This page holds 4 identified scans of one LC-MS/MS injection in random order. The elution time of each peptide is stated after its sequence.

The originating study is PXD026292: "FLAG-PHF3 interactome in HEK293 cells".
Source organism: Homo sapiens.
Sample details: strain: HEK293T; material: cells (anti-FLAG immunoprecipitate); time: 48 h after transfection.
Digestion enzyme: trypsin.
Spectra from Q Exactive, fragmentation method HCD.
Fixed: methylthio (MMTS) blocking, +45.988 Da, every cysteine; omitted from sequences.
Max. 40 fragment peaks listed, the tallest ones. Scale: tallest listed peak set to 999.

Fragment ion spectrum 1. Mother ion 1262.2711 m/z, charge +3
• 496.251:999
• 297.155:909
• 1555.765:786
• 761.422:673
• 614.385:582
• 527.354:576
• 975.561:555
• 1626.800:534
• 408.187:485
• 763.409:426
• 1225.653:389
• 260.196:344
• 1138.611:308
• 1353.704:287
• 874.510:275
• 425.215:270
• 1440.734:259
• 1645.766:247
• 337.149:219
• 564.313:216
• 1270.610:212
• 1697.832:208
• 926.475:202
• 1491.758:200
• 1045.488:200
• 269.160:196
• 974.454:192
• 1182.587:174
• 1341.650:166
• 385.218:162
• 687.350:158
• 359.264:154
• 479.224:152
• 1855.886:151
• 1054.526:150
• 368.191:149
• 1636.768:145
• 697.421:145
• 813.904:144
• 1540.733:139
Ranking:
#1 AQPGAAPGIYQQSAEASSSQGTAAN(+0.98)SQSYTIM(+15.99)SPAVLK (confident)
Labelled peaks:
  496.25 b(6)
  297.16 b(3)
  1555.77 y(14)
  761.42 y(7)
  614.39 y(6)
  527.35 y(5)
  975.56 y(9)
  1626.80 y(15)
  408.19 b(5)-NH3
  763.41 b(9)
  1225.65 y(11)
  260.20 y(2)
  1138.61 y(10)
  1353.70 y(12)
  874.51 y(8)
  425.22 b(5)
  1440.73 y(13)
  337.15 b(4)-NH3
  1697.83 y(16)
  926.48 b(10)
  1491.76 y(14)-CH4SO
  269.16 a(3)
  1182.59 b(12)
  359.26 y(3)
  479.22 b(6)-NH3
  1855.89 y(18)
  1054.53 b(11)
  1636.77 y(32)-NH3++
  697.42 y(7)-CH4SO
  813.90 y(15)++
  1540.73 b(16)
tR = 113.7 min

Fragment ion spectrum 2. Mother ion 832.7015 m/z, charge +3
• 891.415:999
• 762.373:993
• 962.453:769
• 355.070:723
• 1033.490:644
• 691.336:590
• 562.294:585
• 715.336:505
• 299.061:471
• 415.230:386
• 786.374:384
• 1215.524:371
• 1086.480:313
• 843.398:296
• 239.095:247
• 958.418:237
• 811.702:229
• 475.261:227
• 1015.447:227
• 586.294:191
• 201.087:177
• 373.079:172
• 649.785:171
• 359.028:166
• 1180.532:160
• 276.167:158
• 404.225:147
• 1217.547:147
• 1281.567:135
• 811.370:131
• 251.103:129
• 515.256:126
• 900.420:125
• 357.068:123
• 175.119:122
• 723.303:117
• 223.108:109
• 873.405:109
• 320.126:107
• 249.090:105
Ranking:
#1 ARSEAAEAGN(+0.98)GAETM(+15.99)AAEAESAQTR (confident)
Labelled peaks:
  891.42 y(8)
  762.37 y(7)
  962.45 y(9)
  1033.49 y(10)
  691.34 y(6)
  562.29 y(5)
  715.34 b(7)
  786.37 b(8)
  1215.52 b(13)
  1086.48 b(12)
  843.40 b(9)
  958.42 b(10)
  811.70 prec-CH4SO+++ isotope
  475.26 y(4)
  1015.45 b(11)
  586.29 b(6)
  201.09 internal EA
  649.79 b(14)-H2O++
  1180.53 y(11)
  276.17 y(2)
  404.23 y(3)
  1281.57 y(12)
  811.37 prec-CH4SO+++
  515.26 b(5)
  175.12 y(1)
  723.30 b(15)-H2O++
  873.41 y(8)-H2O
  320.13 internal TM(+15.99)A
  249.09 internal TM(+15.99)
tR = 49.7 min

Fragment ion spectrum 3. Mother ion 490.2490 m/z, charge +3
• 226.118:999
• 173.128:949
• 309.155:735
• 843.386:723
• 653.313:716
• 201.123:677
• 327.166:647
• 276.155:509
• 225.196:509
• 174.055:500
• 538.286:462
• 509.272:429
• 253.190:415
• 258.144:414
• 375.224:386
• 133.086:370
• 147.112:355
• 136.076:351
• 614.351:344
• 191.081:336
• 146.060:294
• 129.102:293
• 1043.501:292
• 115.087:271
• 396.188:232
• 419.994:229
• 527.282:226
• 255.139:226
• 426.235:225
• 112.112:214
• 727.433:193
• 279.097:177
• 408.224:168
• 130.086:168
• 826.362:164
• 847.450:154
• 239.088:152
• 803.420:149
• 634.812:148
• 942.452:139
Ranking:
#1 ISPQTVW(+3.99)DYVEK (fairly confident)
Labelled peaks:
  226.12 internal PQ
  173.13 a(2)
  309.16 internal PQT-H2O
  843.39 y(6)
  653.31 y(5)
  201.12 b(2)
  327.17 internal PQT
  276.16 y(2)
  538.29 y(4)
  509.27 b(5)-H2O
  258.14 y(2)-H2O
  375.22 y(3)
  147.11 y(1)
  136.08 immonium Y
  129.10 y(1)-H2O
  1043.50 y(8)
  527.28 b(5)
  426.24 b(4)
  279.10 internal DY
  408.22 b(4)-H2O
  130.09 y(1)-NH3
  826.36 y(6)-NH3
  634.81 y(10)++
  942.45 y(7)
tR = 129.6 min

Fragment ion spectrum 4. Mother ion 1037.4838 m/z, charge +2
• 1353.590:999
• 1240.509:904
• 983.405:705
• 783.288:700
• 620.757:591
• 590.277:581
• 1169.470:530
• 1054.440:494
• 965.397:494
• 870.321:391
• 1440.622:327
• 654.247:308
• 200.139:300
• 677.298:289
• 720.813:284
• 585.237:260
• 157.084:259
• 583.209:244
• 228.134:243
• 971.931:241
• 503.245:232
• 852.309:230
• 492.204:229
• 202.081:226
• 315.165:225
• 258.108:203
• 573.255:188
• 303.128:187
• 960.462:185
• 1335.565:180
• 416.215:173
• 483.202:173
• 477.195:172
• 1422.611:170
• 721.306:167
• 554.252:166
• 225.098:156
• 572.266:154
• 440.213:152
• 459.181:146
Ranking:
#1 HSDNEAESIADALSSTSNIL (confident)
Labelled peaks:
  1353.59 b(13)
  1240.51 b(12)
  983.41 b(9)
  783.29 b(7)
  620.76 b(12)++
  1169.47 b(11)
  1054.44 b(10)
  965.40 b(9)-H2O
  870.32 b(8)
  1440.62 b(14)
  654.25 b(6)
  200.14 internal NI-CO
  677.30 b(13)++
  720.81 b(14)++
  585.24 b(11)++
  583.21 b(5)
  228.13 internal NI
  971.93 b(19)++
  852.31 b(8)-H2O
  202.08 internal SN
  315.17 internal SNI
  258.11 internal ADA
  303.13 internal TSN
  416.22 internal TSNI
  1422.61 b(14)-H2O
  225.10 b(2)
tR = 156.5 min